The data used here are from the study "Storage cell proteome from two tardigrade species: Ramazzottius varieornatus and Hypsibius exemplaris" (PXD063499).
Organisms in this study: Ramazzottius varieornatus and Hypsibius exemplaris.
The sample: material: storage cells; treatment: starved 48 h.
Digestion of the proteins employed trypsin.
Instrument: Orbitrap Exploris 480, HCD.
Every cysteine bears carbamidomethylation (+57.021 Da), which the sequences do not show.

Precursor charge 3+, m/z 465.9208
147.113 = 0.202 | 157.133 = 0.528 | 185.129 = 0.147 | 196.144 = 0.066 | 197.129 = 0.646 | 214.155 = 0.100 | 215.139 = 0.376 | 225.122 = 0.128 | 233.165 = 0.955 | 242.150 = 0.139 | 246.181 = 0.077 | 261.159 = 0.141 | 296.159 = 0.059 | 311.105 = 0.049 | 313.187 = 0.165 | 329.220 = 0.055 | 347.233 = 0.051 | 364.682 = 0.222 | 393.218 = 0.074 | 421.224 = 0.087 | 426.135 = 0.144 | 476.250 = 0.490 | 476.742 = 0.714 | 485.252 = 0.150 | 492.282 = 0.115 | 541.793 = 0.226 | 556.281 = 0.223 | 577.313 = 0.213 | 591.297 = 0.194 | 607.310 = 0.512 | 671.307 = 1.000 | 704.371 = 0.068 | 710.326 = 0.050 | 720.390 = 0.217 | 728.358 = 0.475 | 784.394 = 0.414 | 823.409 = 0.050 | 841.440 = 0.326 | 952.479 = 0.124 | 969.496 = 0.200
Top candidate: ELAIQIHDESLK
Chance of being right: 99%
PTMs: none
Chemical formula: C61H102N16O21
Error: +0.0 ppm
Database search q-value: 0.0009
Source protein: RNA helicase (RvY_01609-1, A0A1D1UKD7)
Residues: 428-439
Neutral mass: 1394.741 Da
Residues whose order the peaks leave open: E1-L2, D8-E9, S10-L11
Peak labels: {"y8-NH3²⁺": 476.742, "internal-LA-CO": 157.133, "y8-H2O²⁺": 476.250, "y6": 728.358, "a2": 215.139, "y7": 841.440, "y9²⁺": 541.793, "y6²⁺": 364.682, "y10²⁺": 577.313, "y1": 147.113, "y8": 969.496, "y5": 591.297, "internal-AIQ": 313.187, "y8²⁺": 485.252, "internal-LA": 185.129, "internal-IQ": 242.150, "b2-H2O": 225.122, "y8-NH3": 952.479, "internal-IQ-CO": 214.155, "y7²⁺": 421.224, "b3-H2O": 296.159, "y3-H2O": 329.220, "y3": 347.233}